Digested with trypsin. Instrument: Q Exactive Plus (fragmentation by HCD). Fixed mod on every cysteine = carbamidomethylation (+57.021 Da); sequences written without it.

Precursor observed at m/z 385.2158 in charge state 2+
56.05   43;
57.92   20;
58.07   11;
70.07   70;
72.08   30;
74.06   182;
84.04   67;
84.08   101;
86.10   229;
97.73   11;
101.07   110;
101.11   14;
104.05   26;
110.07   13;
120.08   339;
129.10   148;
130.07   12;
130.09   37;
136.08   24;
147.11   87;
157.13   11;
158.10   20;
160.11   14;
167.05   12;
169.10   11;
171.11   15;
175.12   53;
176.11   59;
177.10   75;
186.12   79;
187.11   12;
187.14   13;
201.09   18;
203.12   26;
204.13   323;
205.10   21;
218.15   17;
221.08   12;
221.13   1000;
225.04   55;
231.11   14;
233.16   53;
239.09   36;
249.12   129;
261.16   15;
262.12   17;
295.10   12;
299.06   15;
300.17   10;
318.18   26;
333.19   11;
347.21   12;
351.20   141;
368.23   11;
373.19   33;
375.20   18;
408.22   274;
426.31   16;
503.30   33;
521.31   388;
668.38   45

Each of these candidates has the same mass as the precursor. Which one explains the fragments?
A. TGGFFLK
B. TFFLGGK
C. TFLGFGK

C fits best.

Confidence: near certain
Fragment assignments: y1 +K 147.11; y2 +G 204.13; y3 +F 351.20; y4 +G 408.22; y5 +L 521.31; y5^2+ 261.16; y6 +F 668.38; b2 +TF 249.12; y1-H2O 129.10; y1-NH3 130.09; y2-H2O 186.12; y2-NH3 187.11; y3-H2O 333.19; b2-H2O 231.11; a1 74.06; a2 221.13; int. LG 171.11; int. GF-CO 177.10; int. GF 205.10; int. GFG 262.12; int. FLG 318.18; int. LGFG 375.20; immonium K-NH3 84.08; immonium L/I 86.10; immonium K 101.11; immonium F 120.08